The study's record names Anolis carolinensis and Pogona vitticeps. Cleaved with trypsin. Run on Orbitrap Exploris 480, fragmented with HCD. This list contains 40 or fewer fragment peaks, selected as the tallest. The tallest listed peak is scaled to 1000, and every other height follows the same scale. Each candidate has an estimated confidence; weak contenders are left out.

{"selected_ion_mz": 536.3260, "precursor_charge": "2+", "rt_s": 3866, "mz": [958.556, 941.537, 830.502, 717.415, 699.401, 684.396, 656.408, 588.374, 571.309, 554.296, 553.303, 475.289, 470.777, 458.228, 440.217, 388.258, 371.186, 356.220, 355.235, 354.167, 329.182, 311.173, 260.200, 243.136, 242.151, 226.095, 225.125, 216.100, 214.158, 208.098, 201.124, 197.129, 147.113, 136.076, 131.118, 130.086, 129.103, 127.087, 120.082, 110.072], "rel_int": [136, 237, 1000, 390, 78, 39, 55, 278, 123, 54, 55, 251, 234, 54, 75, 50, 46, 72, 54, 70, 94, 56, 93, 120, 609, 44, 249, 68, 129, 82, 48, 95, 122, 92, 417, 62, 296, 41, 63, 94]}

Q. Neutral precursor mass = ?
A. 1070.637 Da, obtained as 2 × (m/z − 1.00728).

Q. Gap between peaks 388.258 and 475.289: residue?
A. The gap is 87.031, which matches serine (S), residue mass 87.032.

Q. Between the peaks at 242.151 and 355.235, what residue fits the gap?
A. The step is 113.084; leucine or isoleucine (L/I) has residue mass 113.084 and matches it.

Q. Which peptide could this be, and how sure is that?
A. IQLELSQIK
Chance of being right: 0.99

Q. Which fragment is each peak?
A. y1-H2O at 129.103, y1-NH3 at 130.086, y1 at 147.113, int(LS) at 201.124, a2 at 214.158, int(SQ) at 216.100, b2-NH3 at 225.125, b2 at 242.151, int(LE) at 243.136, y2 at 260.200, int(LSQ-H2O) at 311.173, int(LSQ) at 329.182, b3 at 355.235, int(LEL) at 356.220, y3 at 388.258, int(ELSQ) at 458.228, y8-H2O 2+ at 470.777, y4 at 475.289, y5 at 588.374, b6 at 684.396, y6-H2O at 699.401, y6 at 717.415, y7 at 830.502, y8-NH3 at 941.537, y8 at 958.556

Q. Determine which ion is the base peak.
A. Identity of m/z 830.502: y7 - the last 7 residues (LELSQIK), charge 1+.

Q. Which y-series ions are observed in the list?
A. y1, y2, y3, y4, y5, y6, y7 and y8.